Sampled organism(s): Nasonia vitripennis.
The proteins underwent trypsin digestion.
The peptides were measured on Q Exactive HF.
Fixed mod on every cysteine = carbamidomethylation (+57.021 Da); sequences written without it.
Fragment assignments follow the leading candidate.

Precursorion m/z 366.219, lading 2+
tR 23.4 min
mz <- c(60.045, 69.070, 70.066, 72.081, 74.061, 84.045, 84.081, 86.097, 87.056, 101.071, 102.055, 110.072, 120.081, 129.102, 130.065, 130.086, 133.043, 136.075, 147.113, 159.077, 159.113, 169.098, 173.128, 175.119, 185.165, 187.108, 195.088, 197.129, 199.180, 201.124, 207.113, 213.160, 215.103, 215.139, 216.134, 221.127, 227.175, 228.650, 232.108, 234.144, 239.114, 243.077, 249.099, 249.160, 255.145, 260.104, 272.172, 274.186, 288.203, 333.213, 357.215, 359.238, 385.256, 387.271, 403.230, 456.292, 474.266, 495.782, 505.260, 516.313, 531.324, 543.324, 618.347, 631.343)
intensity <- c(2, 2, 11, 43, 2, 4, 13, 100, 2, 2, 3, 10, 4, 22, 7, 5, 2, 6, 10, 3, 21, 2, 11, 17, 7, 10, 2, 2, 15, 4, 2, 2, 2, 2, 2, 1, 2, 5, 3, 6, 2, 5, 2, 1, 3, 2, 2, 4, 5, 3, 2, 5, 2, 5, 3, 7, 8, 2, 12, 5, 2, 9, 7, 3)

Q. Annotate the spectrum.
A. 147.113 = y1 | 234.144 = y2 | 333.213 = y3 | 505.260 = y5 | 618.347 = y6 | 227.175 = b2 | 129.102 = y1-H2O | 130.086 = y1-NH3 | 216.134 = y2-H2O | 199.180 = a2 | 357.215 = precursor-H2O++ | 159.113 = internal VS-CO | 169.098 = internal VS-H2O | 187.108 = internal VS | 215.103 = internal DV | 60.045 = immonium S | 72.081 = immonium V | 84.081 = immonium K-NH3 | 86.097 = immonium L/I

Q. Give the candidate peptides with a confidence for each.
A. ILGDVSK
Assignment confidence: strong

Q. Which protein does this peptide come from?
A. FUN14 domain-containing protein 1 (A0A7M7QWG4), residues 54 to 60; number of other genes with the same peptide: 2.

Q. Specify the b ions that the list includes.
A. b2.